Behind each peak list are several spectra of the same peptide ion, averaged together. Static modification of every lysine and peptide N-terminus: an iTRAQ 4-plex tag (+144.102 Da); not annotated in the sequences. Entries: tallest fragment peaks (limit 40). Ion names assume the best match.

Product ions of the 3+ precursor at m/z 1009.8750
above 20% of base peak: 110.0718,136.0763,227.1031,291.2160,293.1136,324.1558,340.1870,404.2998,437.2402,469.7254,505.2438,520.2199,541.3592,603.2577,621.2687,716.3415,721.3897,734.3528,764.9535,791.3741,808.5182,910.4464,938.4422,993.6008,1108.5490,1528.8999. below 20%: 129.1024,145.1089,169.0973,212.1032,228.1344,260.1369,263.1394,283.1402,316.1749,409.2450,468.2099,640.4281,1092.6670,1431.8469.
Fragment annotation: 291.2160 is y1; 404.2998 is y2; 541.3592 is y3; 640.4281 is y4; 808.5182 is y6; 993.6008 is y8; 1092.6670 is y9; 1431.8469 is y12; 1528.8999 is y13; 764.9535 is y13^2; 260.1369 is b1; 520.2199 is b3; 621.2687 is b4; 734.3528 is b5; 791.3741 is b6; 938.4422 is b7; 1108.5490 is b9; 603.2577 is b4-18; 716.3415 is b5-18; 910.4464 is a7; 169.0973 is internal PA; 227.1031 is internal PE; 263.1394 is internal VY; 283.1402 is internal GQP; 293.1136 is internal YE; 324.1558 is internal PPE; 340.1870 is internal PEL; 437.2402 is internal PPEL; 110.0718 is Imm-H; 136.0763 is Imm-Y; 145.1089 is cleaved tag
Peptide call: DMETIGFAVYEVPPELVGQPAVHLK
How sure: 99%
Modified residues: only the fixed ones
Intensity explained: 89%
Bonds covered: 16 of 24
Residues the ladder does not order: M2-E3, A8-V9, Y10-V12, P14-L16, G18-Q19, P20-A21

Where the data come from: Material from Plasmodium falciparum was analysed. Fragmentation was done with HCD.